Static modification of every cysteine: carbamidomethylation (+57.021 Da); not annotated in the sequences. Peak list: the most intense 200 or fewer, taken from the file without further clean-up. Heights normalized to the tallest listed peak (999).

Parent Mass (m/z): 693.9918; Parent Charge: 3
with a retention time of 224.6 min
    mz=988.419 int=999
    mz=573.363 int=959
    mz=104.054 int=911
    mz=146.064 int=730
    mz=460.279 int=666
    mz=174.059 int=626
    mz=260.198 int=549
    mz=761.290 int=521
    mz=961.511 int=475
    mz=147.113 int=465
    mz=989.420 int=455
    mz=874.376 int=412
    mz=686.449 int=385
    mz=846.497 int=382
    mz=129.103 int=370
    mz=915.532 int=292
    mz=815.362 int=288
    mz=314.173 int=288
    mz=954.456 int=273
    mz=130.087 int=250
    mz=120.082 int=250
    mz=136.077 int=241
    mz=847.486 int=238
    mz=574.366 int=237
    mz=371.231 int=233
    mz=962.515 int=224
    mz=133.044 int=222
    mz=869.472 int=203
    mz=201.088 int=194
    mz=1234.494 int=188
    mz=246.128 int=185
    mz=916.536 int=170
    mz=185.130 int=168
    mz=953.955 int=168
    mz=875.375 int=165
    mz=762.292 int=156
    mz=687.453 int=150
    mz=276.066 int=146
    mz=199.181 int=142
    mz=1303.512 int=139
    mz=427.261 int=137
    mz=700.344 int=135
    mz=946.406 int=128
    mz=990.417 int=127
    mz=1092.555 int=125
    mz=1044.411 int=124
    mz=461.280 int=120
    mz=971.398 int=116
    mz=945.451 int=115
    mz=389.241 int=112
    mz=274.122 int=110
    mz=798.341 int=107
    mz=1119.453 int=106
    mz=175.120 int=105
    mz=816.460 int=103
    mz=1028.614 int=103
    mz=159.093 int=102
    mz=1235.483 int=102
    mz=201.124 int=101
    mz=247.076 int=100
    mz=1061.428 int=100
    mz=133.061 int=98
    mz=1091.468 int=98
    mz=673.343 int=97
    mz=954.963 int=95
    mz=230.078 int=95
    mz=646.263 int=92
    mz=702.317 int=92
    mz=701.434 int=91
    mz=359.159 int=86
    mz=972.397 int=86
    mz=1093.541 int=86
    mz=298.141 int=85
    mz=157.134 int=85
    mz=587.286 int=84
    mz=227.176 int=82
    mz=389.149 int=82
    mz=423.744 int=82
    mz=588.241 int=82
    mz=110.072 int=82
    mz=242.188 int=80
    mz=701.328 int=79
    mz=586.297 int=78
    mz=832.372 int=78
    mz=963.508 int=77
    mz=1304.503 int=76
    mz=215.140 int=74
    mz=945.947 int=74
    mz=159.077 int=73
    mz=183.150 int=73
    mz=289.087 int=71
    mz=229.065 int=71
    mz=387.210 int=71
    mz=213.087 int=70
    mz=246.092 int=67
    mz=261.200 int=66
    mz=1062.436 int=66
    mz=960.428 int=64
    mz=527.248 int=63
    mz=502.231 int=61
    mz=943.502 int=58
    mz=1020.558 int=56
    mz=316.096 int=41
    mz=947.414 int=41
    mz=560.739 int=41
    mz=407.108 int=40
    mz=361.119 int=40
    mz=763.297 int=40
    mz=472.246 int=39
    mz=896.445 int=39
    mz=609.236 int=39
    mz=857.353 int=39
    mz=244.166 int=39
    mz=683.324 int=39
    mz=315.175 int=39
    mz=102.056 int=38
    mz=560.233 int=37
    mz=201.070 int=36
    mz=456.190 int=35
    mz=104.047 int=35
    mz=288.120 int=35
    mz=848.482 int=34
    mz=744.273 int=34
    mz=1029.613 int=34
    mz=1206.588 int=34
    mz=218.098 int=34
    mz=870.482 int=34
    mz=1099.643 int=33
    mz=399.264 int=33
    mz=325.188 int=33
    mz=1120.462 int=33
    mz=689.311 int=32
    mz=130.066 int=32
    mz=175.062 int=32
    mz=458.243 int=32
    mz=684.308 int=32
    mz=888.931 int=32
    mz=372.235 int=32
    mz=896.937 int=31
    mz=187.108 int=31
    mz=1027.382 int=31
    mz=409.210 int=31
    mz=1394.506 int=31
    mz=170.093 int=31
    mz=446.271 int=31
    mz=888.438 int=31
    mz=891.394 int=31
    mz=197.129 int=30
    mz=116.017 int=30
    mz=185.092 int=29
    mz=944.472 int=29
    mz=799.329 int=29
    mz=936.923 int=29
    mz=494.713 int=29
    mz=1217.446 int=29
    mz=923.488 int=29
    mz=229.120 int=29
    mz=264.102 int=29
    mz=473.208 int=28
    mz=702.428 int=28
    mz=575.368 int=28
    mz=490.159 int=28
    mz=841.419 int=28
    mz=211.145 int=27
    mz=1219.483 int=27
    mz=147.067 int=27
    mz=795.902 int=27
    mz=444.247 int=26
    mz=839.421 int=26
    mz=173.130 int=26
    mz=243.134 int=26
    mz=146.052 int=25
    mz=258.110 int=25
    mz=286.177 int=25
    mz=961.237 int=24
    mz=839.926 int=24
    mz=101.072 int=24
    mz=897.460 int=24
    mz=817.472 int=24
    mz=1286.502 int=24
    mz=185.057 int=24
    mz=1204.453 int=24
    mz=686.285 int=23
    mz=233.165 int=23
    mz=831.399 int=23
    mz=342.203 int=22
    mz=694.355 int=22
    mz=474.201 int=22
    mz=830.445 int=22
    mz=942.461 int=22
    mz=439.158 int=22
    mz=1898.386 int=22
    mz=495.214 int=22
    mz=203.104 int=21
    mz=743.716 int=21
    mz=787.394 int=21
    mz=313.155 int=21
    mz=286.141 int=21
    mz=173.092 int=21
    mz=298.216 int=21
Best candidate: [+42.0106]-MDNSRDLNMDCIIAEIK
Assignment confidence: high
Modifications: acetylation on the N-terminus | Explained intensity: 68% | Source protein: Keratin, type II cuticular Hb5 (KRT85, P78386) | Position in protein: 280-296 | Taxon: Homo sapiens | Precursor neutral mass: 2078.954 Da | Order not fixed by the main ion series: none
Fragment assignments: 988.419 (b8), 573.363 (y5), 104.054 (imm M), 146.064 (a1), 460.279 (y4), 174.059 (b1), 260.198 (y2), 761.290 (b6), 961.511 (y8), 147.113 (y1), 989.420 (b8 isotope), 874.376 (b7), 686.449 (y6), 129.103 (y1-H2O), 314.173 (int IAE), 954.456 (y16++ isotope), 130.087 (y1-NH3), 574.366 (y5 isotope), 371.231 (y3-H2O), 962.515 (y8 isotope), 133.044 (imm C(cam)), 201.088 (int AE), 1234.494 (b10), 246.128 (int CI-CO), 185.130 (int IA), 953.955 (y16++), 875.375 (b7 isotope), 762.292 (b6 isotope), 687.453 (y6 isotope), 276.066 (int DC), 199.181 (int II-CO), 990.417 (b8 2nd isotope), 1092.555 (y9), 461.280 (y4 isotope), 971.398 (b8-NH3), 945.451 (y16-NH3++), 389.241 (y3), 274.122 (int CI), 1119.453 (b9), 201.124 (int DL-CO), 247.076 (int MD), 1091.468 (a9), 954.963 (y16++ 2nd isotope), 230.078 (int DN), 646.263 (b5), 972.397 (b8-NH3 isotope), 157.134 (int IA-CO), 227.176 (int II), 389.149 (int DCI), 423.744 (y7++), 242.188 (y2-H2O), 215.140 (int EI-CO), 945.947 (y16-NH3++ isotope), 289.087 (b2), 387.210 (int CII), 246.092 (int NM), 261.200 (y2 isotope), 960.428 (a8), 943.502 (y8-H2O), 560.739 (b9++ isotope), 407.108 (int MDC), 361.119 (int NMD), 763.297 (b6 2nd isotope), 896.445 (y15++), 609.236 (b10-NH3++), 857.353 (b7-NH3), 315.175 (int IAE isotope), 102.056 (imm E), 560.233 (b9++), 1206.588 (y10), 218.098 (int NM-CO), 1120.462 (b9 isotope), 175.062 (b1 isotope), 458.243 (int CIIA), 372.235 (y3-H2O isotope), 944.472 (y8-NH3), 494.713 (b8++), 229.120 (int DL), 575.368 (y5 2nd isotope), 490.159 (b4), 147.067 (a1 isotope), 795.902 (y13++), 839.421 (y14++), 243.134 (int EI), 839.926 (y14++ isotope), 474.201 (int DLNM), 495.214 (b8++ isotope), 787.394 (y13-NH3++), 173.092 (int AE-CO), 298.216 (int IIA)

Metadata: The analysed material came from Homo sapiens. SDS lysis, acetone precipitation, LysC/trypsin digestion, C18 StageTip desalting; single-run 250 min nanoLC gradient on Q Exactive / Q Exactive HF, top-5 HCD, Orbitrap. Sample conditions: material: cell line; strain: OVCA433. Enzymatic digestion was performed using trypsin. Dissociation method: HCD.